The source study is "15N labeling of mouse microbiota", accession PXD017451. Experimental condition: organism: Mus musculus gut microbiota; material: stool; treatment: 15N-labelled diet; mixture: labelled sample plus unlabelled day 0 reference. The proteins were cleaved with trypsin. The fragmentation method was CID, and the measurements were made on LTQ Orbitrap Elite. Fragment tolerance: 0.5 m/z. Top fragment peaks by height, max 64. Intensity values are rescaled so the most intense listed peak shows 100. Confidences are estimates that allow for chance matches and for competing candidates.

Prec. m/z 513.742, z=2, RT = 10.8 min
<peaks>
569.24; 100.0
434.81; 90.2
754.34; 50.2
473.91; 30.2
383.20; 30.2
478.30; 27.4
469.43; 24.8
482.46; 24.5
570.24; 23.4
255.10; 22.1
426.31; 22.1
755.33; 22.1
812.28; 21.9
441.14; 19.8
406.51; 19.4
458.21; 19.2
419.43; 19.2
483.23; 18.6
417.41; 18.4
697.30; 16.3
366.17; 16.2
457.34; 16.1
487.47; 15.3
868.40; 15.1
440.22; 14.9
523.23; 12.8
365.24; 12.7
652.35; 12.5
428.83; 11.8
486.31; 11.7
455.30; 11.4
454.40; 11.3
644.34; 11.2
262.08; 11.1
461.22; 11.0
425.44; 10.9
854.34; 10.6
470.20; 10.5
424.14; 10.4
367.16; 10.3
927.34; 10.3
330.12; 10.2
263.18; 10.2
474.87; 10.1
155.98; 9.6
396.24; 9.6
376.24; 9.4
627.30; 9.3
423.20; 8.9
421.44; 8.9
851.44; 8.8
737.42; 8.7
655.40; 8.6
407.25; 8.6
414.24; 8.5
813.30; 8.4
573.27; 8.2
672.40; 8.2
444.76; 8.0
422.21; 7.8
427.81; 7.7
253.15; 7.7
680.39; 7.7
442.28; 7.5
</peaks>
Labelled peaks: {"155.98": "y1 +H", "383.20": "y3 +QV", "569.24": "y4 +W", "697.30": "y5 +Q", "754.34": "y6 +G", "868.40": "y7 +N", "434.81": "y7++", "478.30": "y8++ +S", "330.12": "b4", "458.21": "b5 +Q", "644.34": "b6 +W", "366.17": "y3-NH3", "680.39": "y5-NH3", "440.22": "b5-H2O", "441.14": "b5-NH3", "854.34": "b8-NH3", "255.10": "y2 or b3-H2O", "442.28": "b5-NH3 isotope", "570.24": "y4 isotope"}
Ranking:
1) ASNGQWQVH (very strong, 99%)
Mods: none | Elemental formula: C44H63N15O14 | Theoretical neutral mass: 1025.4679 Da | Bonds covered: 7 of 8 | Specificity: one end was not made by the enzyme | Stretches of unproven order: Q7-V8